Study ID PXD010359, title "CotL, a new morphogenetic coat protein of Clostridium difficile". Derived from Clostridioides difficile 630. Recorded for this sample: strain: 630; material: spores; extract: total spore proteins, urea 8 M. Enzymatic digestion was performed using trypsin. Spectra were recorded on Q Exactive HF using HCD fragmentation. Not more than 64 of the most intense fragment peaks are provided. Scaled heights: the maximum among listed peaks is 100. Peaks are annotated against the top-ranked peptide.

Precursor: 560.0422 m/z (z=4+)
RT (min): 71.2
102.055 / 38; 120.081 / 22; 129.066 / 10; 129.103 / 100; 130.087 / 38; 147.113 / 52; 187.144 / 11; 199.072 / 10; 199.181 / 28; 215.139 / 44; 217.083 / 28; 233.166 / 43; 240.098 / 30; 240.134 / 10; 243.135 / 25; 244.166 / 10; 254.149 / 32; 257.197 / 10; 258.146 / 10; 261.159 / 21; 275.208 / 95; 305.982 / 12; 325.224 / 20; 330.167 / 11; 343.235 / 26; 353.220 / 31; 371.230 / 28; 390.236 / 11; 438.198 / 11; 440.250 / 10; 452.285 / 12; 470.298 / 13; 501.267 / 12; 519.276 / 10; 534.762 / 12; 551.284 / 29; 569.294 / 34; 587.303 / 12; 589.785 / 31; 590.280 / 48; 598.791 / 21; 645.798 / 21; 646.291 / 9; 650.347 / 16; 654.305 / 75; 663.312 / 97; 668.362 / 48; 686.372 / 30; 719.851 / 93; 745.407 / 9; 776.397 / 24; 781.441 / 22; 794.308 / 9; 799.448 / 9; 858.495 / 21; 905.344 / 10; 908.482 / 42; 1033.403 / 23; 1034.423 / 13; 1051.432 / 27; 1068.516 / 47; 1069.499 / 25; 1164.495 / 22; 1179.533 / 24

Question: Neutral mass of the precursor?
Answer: The value is 2236.140 Da, the product of (m/z − 1.00728) and 4.

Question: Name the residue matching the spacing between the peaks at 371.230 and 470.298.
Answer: Between the peaks lies a gap of 99.068, matching valine (V), for which the residue mass is 99.068.

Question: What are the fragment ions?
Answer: 147.113 = y1 +K | 275.208 = y2 +K | 390.236 = y3 +D | 519.276 = y4 +E | 908.482 = y8 | 1068.516 = y9 +C(cam) | 534.762 = y9^2 | 598.791 = y10^2 +Q | 663.312 = y11^2 +E | 719.851 = y12^2 +I | 776.397 = y13^2 +I | 258.146 = b3 +VGT | 371.230 = b4 +L | 470.298 = b5 +V | 686.372 = b7 +SE | 130.087 = y1-17 | 257.197 = y2-18 | 501.267 = y4-18 | 589.785 = y10-18^2 | 590.280 = y10-17^2 | 654.305 = y11-18^2 | 240.134 = b3-18 | 353.220 = b4-18 | 452.285 = b5-18 | 668.362 = b7-18 | 781.441 = b8-18 | 129.103 = a2 | 343.235 = a4 | 187.144 = int. TL-28 | 199.072 = int. SE-18 | 215.139 = int. TL | 217.083 = int. SE | 243.135 = int. EI | 330.167 = int. SEI | 102.055 = imm. E | 120.081 = imm. F

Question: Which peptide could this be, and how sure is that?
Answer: VGTLVSEIIEQC(cam)GGFKEDKK, probability 0.99